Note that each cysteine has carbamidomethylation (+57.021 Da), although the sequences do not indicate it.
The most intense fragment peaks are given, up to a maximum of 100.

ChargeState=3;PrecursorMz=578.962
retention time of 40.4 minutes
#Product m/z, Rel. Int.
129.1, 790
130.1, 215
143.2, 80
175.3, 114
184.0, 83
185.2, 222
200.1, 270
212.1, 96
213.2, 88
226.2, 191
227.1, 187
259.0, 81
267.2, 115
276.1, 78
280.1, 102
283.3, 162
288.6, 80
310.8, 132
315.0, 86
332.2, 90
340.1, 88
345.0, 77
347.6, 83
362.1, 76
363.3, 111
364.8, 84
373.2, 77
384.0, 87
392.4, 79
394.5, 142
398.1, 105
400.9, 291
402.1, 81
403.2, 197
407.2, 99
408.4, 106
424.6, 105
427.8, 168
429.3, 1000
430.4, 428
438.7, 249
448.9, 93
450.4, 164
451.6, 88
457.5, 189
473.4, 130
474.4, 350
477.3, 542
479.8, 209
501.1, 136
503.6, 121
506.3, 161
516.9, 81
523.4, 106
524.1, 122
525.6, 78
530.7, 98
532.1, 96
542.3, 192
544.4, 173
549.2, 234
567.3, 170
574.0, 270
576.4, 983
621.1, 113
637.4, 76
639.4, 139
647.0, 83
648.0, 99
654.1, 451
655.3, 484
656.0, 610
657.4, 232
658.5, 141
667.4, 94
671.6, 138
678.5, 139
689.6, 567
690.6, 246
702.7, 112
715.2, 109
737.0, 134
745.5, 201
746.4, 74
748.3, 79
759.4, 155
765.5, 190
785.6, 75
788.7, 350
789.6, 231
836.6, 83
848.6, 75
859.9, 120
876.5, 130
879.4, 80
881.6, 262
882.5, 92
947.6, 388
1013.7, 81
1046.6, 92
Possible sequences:
  NQHPPGNMAVLVNSTR | confident, 99%
Formula: C72H119N25O23S | Share of listed intensity explained: 27% | Backbone bonds with an ion: 8 of 15 | From protein: Alcohol dehydrogenase (adhA, Q49134) | Position in protein: 399-414 | Stretches of unproven order: N1-N7, V12-N13
Peak labels:
y1+ 175.3
y2+ 276.1
b3-H2O+ 362.1
y3+ 363.3
b7++ 373.2
b8++ 438.7
b9++ 474.4
y4+ or b4+ 477.3
b10++ 524.1
y5+ 576.4
y6+ 689.6
y6+ 13C 690.6
b7+ 745.5
b7+ 13C 746.4
y7+ 788.7
y7+ 13C 789.6
b8+ 876.5
b9+ 947.6
b10+ 1046.6

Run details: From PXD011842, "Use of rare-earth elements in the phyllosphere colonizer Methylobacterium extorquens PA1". Sample organism: Methylorubrum extorquens PA1. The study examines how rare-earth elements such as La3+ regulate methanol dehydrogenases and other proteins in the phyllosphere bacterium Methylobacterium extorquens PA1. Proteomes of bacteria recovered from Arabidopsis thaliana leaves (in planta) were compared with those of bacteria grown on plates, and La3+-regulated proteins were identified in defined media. Experimental condition: strain: PA1; material: bacterial cells. Proteins were subjected to digestion with trypsin. Mass spectrometer Orbitrap Fusion, fragmentation HCD. Low-resolution MS/MS; allow 0.5 m/z on fragment masses.